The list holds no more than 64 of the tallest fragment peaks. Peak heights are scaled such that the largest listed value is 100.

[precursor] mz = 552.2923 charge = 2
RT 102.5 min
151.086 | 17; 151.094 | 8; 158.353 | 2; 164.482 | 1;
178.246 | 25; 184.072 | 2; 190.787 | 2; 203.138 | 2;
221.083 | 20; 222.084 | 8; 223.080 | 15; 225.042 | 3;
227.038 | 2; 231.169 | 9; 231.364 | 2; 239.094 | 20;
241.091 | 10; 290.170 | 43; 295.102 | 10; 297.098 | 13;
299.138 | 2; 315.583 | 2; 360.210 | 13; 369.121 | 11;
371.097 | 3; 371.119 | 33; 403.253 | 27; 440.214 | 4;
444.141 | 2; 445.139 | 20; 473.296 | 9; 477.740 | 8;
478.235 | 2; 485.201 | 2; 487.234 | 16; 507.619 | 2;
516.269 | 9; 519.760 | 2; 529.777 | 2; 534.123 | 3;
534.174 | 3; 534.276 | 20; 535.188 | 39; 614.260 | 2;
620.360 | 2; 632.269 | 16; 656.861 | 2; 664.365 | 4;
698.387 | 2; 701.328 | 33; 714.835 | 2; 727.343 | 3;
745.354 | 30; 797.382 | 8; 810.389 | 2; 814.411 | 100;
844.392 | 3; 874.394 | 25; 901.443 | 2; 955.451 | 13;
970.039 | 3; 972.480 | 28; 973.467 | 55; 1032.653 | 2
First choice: YYLNFISAI
Confidence: confident
Chemical formula: C55H78N10O14; Mass error: +0.1 ppm; Bonds covered: 5 of 8; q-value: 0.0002; From protein: Sec1 family domain-containing protein 1 (SCFD1, Q8WVM8); Protein positions: 114-122; Order not fixed by the main ion series: Y1-L3, N4-F5
Peak assignments: 203.138: y2, 290.170: y3, 299.138: a2, 403.253: y4, 440.214: b3, 664.365: y6, 701.328: b5, 797.382: b6-NH3, 814.411: b6, 901.443: b7, 955.451: b8-NH3, 972.480: b8
Likely co-fragmented peptide: YYASFLEVL/2 at m/z 552.78, with 231.169: y2, 360.210: y3, 473.296: y4, 485.201: b4, 620.360: y5, 632.269: b5, 745.354: b6, 874.394: b7, 973.467: b8

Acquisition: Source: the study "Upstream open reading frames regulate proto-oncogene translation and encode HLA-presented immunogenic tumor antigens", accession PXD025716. The sample was prepared from Homo sapiens. Sample details: material: CD34-enriched hematopoietic progenitor cells from mobilized blood; clinical group: benign (no hematological malignancy); extract: HLA class I peptides (W6/32 immunoaffinity); method: nano-LC-MS/MS, Orbitrap Fusion Lumos, CID, positive. Enzyme field: none; sample not digested. Fragmentation: CID.